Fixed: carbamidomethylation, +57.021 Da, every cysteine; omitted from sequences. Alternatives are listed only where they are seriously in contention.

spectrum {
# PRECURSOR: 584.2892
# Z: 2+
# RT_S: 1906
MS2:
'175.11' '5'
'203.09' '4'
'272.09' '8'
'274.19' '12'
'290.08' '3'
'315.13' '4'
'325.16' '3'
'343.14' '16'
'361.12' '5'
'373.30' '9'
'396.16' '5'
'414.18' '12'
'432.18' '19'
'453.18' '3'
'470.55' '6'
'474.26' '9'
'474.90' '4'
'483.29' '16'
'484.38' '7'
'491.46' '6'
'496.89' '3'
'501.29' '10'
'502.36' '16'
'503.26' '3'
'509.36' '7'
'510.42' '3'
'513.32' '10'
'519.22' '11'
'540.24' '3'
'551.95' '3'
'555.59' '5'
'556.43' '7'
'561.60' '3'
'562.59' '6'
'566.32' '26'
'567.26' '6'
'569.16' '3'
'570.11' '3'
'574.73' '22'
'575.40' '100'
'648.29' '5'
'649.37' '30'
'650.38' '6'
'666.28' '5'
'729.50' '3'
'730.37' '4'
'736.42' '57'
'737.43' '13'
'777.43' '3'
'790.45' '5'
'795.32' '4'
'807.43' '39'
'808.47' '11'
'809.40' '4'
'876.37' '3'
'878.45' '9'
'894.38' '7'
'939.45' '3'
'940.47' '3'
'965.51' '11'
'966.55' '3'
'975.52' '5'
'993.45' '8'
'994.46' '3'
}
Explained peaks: y2 274.19, y3 373.30, y4 502.36, y5 649.37, y5++ 325.16, y6 736.42, y7 807.43, y8 878.45, y9 965.51, y9++ 483.29, b2 203.09, b3 290.08, b4 361.12, b5 432.18, b6 519.22, b7 666.28, b8 795.32, b9 894.38, b10 993.45, y7-NH3 790.45, y9-H2O++ 474.26, b3-H2O 272.09, b4-H2O 343.14, b5-H2O 414.18, b6-H2O 501.29, b7-H2O 648.29, b9-H2O 876.37, b10-H2O 975.52, precursor-H2O++ 575.40, y4 iso1 503.26, y5 iso1 650.38, y6 iso1 737.43, y7 iso1 808.47, y9 iso1 966.55, b10 iso1 994.46
Assignment: SDSAASFEVVR
Est. probability: 99%
Competing matches: none
PTMs: none
Monoisotopic mass: 1166.5568 Da
Cleavages seen: 9 of 10
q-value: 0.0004
Peptide ends: one end was not made by the enzyme
Stretches of unproven order: S1-D2

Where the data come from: The sample: run type: standard; material: synthetic tryptic peptide pool. Mass spectrometer: Orbitrap Fusion ETD. Fragmentation method: CID. Fragments were measured at unit resolution, so match them within 0.5 m/z. The sample consists of synthetic peptides.